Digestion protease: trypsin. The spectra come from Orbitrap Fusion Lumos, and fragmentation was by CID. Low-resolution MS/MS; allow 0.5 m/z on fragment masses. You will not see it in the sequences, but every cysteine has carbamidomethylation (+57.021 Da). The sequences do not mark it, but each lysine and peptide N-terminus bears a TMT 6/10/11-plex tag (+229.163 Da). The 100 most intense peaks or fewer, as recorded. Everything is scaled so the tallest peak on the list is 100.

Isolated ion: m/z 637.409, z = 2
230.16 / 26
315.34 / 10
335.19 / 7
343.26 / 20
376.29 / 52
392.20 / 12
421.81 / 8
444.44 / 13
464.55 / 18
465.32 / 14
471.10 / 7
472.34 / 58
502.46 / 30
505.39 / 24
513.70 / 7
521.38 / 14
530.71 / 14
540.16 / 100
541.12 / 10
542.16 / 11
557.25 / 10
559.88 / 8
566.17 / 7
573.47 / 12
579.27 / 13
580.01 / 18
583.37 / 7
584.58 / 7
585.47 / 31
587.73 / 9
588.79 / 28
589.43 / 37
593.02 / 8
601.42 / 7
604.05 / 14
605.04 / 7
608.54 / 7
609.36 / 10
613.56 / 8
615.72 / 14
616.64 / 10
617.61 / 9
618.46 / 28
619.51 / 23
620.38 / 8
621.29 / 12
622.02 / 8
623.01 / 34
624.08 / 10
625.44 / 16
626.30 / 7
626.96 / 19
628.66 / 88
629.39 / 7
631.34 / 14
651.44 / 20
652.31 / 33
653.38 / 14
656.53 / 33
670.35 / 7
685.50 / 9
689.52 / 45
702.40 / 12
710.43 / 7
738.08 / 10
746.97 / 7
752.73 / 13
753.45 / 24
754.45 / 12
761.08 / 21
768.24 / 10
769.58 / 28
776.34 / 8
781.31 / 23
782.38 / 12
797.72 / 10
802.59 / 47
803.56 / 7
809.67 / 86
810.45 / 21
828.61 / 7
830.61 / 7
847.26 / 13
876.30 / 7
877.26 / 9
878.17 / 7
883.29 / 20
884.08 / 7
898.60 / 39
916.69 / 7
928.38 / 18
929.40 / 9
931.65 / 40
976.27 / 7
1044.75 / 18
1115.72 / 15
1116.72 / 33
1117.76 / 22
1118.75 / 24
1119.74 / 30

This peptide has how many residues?
7 residues long.

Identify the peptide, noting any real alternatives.
LEIALEK - 0.98

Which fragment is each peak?
376.29: y1+ | 505.39: y2+ | 618.46: y3+ | 689.52: y4+ | 802.59: y5+ | 931.65: y6+ | 343.26: b1+ | 472.34: b2+ | 585.47: b3+ | 656.53: b4+ | 769.58: b5+ | 898.60: b6+ | 601.42: y3-NH3+ | 315.34: a1+ | 444.44: a2+ | 628.66: parent-H2O++ | 803.56: y5+ iso1

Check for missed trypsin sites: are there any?
It has none.

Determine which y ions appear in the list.
y1, y2, y3, y4, y5 and y6.